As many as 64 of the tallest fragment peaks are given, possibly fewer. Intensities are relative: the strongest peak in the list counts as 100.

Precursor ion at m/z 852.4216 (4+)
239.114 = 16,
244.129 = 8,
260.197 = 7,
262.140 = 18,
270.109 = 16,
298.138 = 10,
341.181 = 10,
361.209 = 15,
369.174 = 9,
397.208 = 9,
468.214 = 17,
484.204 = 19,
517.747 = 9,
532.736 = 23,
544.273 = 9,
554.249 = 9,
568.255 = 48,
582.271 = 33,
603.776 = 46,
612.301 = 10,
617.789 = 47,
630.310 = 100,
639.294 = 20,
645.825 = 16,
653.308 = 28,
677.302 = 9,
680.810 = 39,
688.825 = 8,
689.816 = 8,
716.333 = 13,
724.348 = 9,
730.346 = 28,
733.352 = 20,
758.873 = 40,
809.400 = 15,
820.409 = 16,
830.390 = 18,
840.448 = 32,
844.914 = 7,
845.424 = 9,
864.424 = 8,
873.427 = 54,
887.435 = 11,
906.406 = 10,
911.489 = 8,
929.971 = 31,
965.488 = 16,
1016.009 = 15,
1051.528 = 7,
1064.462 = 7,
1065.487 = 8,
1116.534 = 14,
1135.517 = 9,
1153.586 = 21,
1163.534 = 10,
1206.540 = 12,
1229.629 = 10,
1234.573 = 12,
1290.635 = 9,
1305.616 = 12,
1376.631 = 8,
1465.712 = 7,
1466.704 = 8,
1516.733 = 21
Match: VPEAVHQGTDEAAATAIGATPEHGANAPLPGDVDK (very high, 99%)
Precursor error: +4.0 ppm | Explained intensity: 60% | Backbone bonds with an ion: 19 of 34 | Species: Caenorhabditis elegans
Peak identities: y2-H2O (244.129), y2 (262.140), internal PGD (270.109), internal PEA (298.138), y3 (361.209), b4 (397.208), internal PGDVD (484.204), b10²⁺ (517.747), b11²⁺ (582.271), y6-H2O (612.301), b12²⁺ (617.789), y6 (630.310), y13²⁺ (645.825), b13²⁺ (653.308), b14²⁺ (688.825), b15-H2O²⁺ (730.346), y15²⁺ (758.873), y16²⁺ (809.400), y8 (840.448), y17²⁺ (844.914), y18-H2O²⁺ (864.424), y18²⁺ (873.427), y9 (911.489), y19²⁺ (929.971), y20²⁺ (965.488), y21²⁺ (1016.009), y22²⁺ (1051.528), y12 (1153.586), b11 (1163.534), b12 (1234.573), y13 (1290.635), b13 (1305.616), y15 (1516.733)

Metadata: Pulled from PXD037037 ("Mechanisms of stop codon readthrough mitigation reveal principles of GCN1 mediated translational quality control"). The study's record names Caenorhabditis elegans and Homo sapiens. The protease here was trypsin. MS2 spectra: HCD, acquired on Q Exactive HF.